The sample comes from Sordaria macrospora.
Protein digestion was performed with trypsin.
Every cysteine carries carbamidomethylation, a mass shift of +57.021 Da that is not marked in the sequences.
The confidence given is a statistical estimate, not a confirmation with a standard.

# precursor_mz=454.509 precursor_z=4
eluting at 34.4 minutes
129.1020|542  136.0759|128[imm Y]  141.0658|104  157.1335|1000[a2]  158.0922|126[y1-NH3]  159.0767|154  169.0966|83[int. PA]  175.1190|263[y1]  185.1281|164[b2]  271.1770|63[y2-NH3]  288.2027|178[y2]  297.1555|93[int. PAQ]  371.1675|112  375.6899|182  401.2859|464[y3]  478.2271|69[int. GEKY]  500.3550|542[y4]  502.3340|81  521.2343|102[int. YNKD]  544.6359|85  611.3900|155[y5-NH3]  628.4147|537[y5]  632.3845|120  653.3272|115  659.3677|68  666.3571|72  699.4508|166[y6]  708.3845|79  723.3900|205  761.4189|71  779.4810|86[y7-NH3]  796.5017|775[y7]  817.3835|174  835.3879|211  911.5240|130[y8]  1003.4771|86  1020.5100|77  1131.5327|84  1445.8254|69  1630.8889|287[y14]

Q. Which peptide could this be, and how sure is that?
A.
1. AIGEKYNKDPAQVLLR | near certain

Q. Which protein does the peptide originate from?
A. NADP-dependent oxidoreductase domain-containing protein (SMACR_04649, A0A8S8ZGR5), residues 355 to 370.

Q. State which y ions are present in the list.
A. y1, y2, y3, y4, y5, y6, y7, y8 and y14.

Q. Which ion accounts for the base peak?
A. The peak at m/z 157.1335 is a2: the first 2 residues (AI), charge 1+, minus CO.